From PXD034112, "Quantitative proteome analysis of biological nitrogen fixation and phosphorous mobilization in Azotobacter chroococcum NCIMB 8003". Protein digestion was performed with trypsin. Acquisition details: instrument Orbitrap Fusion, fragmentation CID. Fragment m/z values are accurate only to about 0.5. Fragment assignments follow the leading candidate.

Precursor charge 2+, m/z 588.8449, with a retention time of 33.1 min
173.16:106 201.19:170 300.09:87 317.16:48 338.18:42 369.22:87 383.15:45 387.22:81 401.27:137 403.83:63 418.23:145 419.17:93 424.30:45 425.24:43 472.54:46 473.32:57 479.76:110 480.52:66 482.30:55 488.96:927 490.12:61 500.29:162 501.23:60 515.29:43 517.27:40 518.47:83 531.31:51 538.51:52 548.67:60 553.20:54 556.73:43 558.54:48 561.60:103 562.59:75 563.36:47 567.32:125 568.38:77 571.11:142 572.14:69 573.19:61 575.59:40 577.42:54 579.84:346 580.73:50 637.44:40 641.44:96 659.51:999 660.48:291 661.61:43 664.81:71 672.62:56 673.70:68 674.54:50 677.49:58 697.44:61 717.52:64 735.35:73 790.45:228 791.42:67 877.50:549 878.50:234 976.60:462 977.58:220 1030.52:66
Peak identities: y(6) = 659.51, y(7) = 790.45, y(8) = 877.50, y(9) = 976.60, y(9)^2 = 488.96, b(2) = 201.19, b(3) = 300.09, b(4) = 387.22, b(10) = 1030.52, y(6)-H2O = 641.44, y(9)-H2O^2 = 479.76, b(4)-H2O = 369.22, b(5)-H2O = 500.29, a(2) = 173.16, precursor-H2O^2 = 579.84, b(5)-H2O+i = 501.23, y(6)+i = 660.48, y(7)+i = 791.42, y(8)+i = 878.50, y(9)+i = 977.58
First choice: TVVSMPSSKLK - confident
Modifications: none
Cleavages seen: 5 of 10
Measured neutral mass: 1175.675 Da
Residues whose order the peaks leave open: T1-V2, P6-L10